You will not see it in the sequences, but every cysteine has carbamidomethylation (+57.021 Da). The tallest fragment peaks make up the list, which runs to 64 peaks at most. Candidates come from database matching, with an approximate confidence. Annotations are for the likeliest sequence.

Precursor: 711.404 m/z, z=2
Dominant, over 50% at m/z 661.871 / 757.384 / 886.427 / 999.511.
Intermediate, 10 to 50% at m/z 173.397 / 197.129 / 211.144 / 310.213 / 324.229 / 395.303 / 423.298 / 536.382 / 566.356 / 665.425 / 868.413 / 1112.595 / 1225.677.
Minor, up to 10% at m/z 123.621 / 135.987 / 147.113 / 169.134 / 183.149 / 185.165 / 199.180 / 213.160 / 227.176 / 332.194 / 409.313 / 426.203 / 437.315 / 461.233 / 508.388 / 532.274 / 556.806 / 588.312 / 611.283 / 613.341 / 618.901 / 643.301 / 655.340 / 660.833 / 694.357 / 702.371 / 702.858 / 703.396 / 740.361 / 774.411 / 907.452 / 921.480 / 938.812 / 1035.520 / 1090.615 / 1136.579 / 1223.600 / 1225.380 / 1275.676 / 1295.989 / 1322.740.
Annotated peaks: {"y1": 147.113, "y3": 332.194, "y4": 461.233, "y5": 532.274, "y7": 757.384, "y8": 886.427, "y9": 999.511, "y10": 1112.595, "y10++": 556.806, "y11": 1225.677, "y11++": 613.341, "y12": 1322.740, "y12++": 661.871, "b2": 197.129, "b3": 310.213, "b4": 423.298, "b5": 536.382, "b6": 665.425, "b10": 1090.615, "y6-NH3": 643.301, "y7-NH3": 740.361, "y8-H2O": 868.413, "a2": 169.134, "a4": 395.303, "a5": 508.388, "PL-CO internal": 183.149, "LI-CO internal": 199.180, "PL internal": 211.144, "LI internal": 227.176, "PLI internal": 324.229, "PLII internal": 437.315, "PLIIE internal": 566.356, "PQAENA internal": 611.283}
Ranking: {"VPLIIEPQAENAK": "high"}
PTMs: none; Formula: C64H108N16O20; Share of listed intensity explained: 87%; Bond coverage: 10 of 12; From protein: Riboflavin biosynthesis protein RibBA (ribBA, A0A0D8FSS6); Protein positions: 376-388; Species: Ferrimicrobium acidiphilum

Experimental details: Biological source: Ferrimicrobium acidiphilum DSM 19497. The sample: run type: fraction series; strain: DSM 19497; material: cells; fraction: basic reverse phase fraction 08. enzyme=trypsin. MS instrument: Orbitrap Fusion | fragmentation: HCD.